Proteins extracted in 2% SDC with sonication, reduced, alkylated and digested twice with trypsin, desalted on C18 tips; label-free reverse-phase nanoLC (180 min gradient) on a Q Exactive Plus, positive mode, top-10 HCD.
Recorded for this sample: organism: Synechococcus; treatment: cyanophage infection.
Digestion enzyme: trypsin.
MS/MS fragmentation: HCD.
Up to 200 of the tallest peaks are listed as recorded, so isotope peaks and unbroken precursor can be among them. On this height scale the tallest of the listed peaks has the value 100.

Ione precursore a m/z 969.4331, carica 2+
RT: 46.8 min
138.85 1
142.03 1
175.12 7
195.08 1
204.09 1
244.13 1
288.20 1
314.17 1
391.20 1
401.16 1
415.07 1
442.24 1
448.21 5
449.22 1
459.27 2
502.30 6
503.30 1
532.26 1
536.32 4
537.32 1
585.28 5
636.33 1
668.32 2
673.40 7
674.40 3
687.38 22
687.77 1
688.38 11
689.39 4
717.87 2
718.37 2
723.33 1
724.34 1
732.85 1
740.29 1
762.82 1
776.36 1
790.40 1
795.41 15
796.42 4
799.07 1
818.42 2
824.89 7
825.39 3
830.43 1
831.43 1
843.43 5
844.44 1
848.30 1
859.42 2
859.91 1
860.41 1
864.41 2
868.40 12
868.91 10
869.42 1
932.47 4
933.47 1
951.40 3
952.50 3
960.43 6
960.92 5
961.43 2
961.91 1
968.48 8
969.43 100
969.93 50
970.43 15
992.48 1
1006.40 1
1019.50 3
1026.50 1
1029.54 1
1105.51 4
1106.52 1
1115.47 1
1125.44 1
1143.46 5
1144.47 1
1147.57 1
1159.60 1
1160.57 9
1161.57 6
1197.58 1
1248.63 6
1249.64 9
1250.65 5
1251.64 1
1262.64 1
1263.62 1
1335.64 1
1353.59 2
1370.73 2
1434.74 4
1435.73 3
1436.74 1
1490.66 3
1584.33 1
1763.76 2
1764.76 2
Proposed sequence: SDSPSESTQSHPLHGTDR [high, 99%]
Modifications: none
Calculated monoisotopic mass: 1936.8511 Da
Precursor error: +0.3 ppm
Cleavages seen: 14 of 17
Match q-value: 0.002
Measured neutral mass: 1936.852 Da
Residues whose order the peaks leave open: S1-D2, P12-L13, T16-D17
Peak identities: 175.12 y1 | 391.20 y3 | 401.16 SPSE internal | 448.21 y4 | 449.22 y4 13C | 585.28 y5 | 668.32 y12++ | 724.34 y13-NH3++ | 732.85 y13++ | 776.36 y14++ | 795.41 y7 | 796.42 y7 13C | 824.89 y15++ | 825.39 y15++ 13C | 868.40 y16++ | 868.91 y16++ 13C | 932.47 y8 | 933.47 y8 13C | 960.43 precursor-H2O++ | 960.92 precursor-H2O++ 13C | 961.43 precursor-H2O++ 13C2 | 969.43 precursor++ | 969.93 precursor++ 13C | 970.43 precursor++ 13C2 | 1006.40 b10 | 1019.50 y9 | 1125.44 b11-H2O | 1143.46 b11 | 1144.47 b11 13C | 1147.57 y10 | 1248.63 y11 | 1335.64 y12 | 1353.59 b13 | 1490.66 b14 | 1763.76 b17 | 1764.76 b17 13C